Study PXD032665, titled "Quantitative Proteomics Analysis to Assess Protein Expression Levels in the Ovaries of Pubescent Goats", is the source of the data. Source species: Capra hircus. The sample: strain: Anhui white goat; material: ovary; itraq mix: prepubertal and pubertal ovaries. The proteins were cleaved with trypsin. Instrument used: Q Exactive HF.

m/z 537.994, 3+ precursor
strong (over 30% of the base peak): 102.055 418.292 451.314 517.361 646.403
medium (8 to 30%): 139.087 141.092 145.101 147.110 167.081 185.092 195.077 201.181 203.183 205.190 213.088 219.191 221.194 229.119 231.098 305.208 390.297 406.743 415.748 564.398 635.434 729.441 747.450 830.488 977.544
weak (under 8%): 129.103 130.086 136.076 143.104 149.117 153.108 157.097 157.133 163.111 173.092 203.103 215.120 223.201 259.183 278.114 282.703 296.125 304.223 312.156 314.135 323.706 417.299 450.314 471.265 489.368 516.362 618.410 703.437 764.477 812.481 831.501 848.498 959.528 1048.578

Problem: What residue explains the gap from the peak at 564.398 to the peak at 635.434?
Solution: The observed gap, 71.036, agrees with the residue mass of alanine (A), 71.037.

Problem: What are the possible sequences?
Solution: [iTRAQ8plex]-IVETTEALK[iTRAQ8plex] (prob. 99%)

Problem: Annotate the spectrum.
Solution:
b1 418.292
y1 451.314
b2 517.361
immonium E 102.055
b3 646.403
y2 564.398
tag ion 305.208
b4-H2O 729.441
internal TT-H2O 185.092
y3 635.434
b5-H2O 830.488
a1 390.297
internal ET 231.098
internal ET-H2O 213.088
b4 747.450
b6 977.544
internal VE 229.119
internal TT 203.103
y4 764.477
b5 848.498
a3 618.410
b6-H2O 959.528
a2 489.368
y2^2 282.703
b7 1048.578

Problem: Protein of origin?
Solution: A kinase-anchoring proteins AKAP-5 and AKAP-12 calmodulin (CaM)-binding domain-containing protein (A0A8C2RUV9), residues 1337 to 1345; number of other genes with the same peptide: 2.

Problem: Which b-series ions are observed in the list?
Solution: b1, b2, b3, b4, b5, b6 and b7.

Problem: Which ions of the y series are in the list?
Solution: y1, y2, y3 and y4.